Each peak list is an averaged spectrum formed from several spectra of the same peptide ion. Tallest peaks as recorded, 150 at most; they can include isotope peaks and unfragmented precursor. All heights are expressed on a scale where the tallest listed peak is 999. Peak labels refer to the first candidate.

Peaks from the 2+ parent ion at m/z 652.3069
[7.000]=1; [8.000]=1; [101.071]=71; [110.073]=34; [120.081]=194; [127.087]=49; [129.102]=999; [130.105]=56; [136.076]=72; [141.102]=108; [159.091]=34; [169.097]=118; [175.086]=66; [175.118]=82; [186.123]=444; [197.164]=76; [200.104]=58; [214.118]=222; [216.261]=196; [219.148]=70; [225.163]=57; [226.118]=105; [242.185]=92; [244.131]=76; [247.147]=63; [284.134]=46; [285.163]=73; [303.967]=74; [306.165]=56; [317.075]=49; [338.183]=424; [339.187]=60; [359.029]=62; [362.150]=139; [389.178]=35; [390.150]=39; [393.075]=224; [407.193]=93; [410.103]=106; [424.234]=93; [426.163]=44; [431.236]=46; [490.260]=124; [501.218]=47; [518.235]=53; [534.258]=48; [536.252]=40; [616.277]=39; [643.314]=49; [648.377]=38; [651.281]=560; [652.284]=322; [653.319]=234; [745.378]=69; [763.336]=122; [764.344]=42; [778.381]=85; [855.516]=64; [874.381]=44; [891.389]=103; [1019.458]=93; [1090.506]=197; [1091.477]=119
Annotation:
m/z 175.12: y1
m/z 338.18: y2
m/z 616.28: y4
m/z 763.34: y5
m/z 891.39: y6
m/z 1019.46: y7
m/z 1090.51: y8
m/z 214.12: b2
m/z 285.16: b3
m/z 874.38: y6-NH3
m/z 501.22: y7-H2O^2
m/z 186.12: a2
m/z 643.31: p-H2O^2
m/z 426.16: internal FYD
m/z 101.07: immonium Q
m/z 120.08: immonium F
m/z 136.08: immonium Y
m/z 339.19: y2 13C
m/z 764.34: y5 13C
ID: NVAQQFYDYR
Assignment confidence: very high
Monoisotopic mass: 1302.5993 Da; Matched intensity: 32%; Backbone bonds with an ion: 7 of 9

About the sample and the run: The sample material stems from Escherichia coli. The method of fragmentation was HCD.